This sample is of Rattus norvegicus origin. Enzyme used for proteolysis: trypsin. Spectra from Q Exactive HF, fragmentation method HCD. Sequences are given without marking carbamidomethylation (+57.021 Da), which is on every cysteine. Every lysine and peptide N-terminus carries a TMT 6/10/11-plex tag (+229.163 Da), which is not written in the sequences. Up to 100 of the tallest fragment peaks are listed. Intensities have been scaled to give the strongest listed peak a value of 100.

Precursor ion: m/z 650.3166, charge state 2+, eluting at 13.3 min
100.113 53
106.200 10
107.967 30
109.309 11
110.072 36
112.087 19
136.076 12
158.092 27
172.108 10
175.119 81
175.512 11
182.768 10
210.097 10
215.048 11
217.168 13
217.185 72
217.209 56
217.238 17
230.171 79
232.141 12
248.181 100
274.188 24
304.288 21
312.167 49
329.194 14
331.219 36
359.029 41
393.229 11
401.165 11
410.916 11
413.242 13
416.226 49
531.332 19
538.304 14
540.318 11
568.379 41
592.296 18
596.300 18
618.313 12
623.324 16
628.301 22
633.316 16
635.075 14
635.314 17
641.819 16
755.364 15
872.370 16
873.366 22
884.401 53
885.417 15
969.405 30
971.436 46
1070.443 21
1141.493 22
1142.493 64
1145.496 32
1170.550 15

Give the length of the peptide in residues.
9 residues.

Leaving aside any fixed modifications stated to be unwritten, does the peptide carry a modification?
No, none.

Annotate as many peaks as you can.
175.119 → y1
230.171 → whole tag
884.401 → b5
312.167 → y3-NH3
416.226 → y4
971.436 → b6
331.219 → b1
969.405 → y8
158.092 → y1-NH3
112.087 → imm R-NH3
592.296 → b3
755.364 → b4
329.194 → y3
136.076 → imm Y
232.141 → y2

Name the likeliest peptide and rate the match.
  TCTYESPGR 99%

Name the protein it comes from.
KIAA1328 homolog (Kiaa1328, A0A8I6G470), residues 347 to 355.

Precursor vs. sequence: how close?
Since the calculated m/z is 650.3137, the error works out to +4.5 ppm.

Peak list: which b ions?
b1, b3, b4, b5 and b6.

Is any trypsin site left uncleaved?
None.